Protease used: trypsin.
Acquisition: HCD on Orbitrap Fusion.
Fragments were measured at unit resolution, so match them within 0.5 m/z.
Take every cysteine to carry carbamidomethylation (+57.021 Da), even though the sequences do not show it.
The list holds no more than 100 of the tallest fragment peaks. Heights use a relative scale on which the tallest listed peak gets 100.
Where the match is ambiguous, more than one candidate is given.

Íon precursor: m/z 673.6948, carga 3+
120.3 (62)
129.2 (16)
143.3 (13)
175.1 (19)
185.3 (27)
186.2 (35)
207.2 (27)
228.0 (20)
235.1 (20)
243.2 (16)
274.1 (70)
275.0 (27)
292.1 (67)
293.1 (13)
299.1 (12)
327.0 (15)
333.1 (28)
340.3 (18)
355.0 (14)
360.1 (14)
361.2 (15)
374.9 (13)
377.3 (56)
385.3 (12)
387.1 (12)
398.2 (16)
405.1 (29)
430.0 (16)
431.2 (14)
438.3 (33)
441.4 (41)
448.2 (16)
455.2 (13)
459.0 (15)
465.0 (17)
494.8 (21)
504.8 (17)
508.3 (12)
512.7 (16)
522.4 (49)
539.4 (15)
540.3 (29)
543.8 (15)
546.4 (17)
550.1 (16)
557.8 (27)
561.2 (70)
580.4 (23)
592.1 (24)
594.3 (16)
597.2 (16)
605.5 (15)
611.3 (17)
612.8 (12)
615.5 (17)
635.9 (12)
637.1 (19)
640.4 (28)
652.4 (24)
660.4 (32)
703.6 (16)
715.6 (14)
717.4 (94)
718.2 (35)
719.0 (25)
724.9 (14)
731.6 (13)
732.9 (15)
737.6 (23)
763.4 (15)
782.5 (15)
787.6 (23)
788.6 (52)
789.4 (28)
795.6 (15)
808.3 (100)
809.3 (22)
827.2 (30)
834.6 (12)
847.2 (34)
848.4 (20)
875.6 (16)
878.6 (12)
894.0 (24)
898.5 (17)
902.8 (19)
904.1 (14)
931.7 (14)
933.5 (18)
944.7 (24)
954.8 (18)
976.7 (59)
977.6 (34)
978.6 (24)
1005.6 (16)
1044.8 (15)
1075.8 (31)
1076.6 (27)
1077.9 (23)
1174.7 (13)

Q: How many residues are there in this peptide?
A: Its length is 20 residues.

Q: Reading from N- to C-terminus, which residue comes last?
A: The residue is arginine (R).

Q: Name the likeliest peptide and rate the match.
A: FSGLPTNKVVGMAGVLDSAR
Estimated probability: 0.99
Other contenders: none in contention

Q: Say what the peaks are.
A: 808.3 (y16^2+) | 717.4 (y7 or b7) | 274.1 (b3-H2O) | 561.2 (y5) | 292.1 (b3) | 120.3 (F immonium) | 976.7 (y10) | 788.6 (y8) | 522.4 (b10^2+) | 977.6 (y10 iso1) | 660.4 (y6) | 1075.8 (y11) | 405.1 (b4) | 333.1 (y3) | 235.1 (b2) | 175.1 (y1) | 448.2 (y4) | 1174.7 (y12)

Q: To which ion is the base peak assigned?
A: The peak at m/z 808.3 is assigned to y16^2+, which represents the last 16 residues (PTNKVVGMAGVLDSAR), charge 2+.

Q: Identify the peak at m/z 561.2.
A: That's y5 at m/z 561.2, in other words the last 5 residues (LDSAR), charge 1+.